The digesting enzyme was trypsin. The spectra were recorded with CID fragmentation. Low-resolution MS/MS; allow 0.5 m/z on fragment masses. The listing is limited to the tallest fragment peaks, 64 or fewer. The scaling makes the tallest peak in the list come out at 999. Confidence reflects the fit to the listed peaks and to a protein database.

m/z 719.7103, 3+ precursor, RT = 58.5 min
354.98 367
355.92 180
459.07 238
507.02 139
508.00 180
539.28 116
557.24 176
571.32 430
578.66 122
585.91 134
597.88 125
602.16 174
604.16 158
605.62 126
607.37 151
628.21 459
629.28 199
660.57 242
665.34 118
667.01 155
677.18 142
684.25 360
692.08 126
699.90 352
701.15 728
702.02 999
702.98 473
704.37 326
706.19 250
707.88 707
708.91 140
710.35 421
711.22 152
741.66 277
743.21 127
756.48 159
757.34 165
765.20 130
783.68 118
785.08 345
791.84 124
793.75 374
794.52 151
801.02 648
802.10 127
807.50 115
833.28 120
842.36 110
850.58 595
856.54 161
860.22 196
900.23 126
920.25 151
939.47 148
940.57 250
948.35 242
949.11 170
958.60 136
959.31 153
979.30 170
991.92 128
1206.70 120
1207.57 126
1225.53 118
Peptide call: ASSLVVNTGTANDADLGPVISR (probable)
Mods: none | Calculated mass: 2156.1073 Da | Matched intensity: 29% | Cleavages seen: 9 of 21 | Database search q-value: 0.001 | Observed mass: 2156.109 Da | Order not fixed by the main ion series: A1-L4, N7-G9, T10-A11, N12-A14, D15-L16, V19-R22
Ion assignments:
y5 571.32
y6 628.21
y8 856.54
y11 2+ 578.66
y13 2+ 665.34
y16 2+ 801.02
y17 2+ 850.58
y18 2+ 900.23
b6 557.24
b17 2+ 793.75
b18 2+ 842.36
b6-H2O 539.28
b15-H2O 2+ 699.90
b16-H2O 2+ 756.48
b17-H2O 2+ 785.08
y6 13C 629.28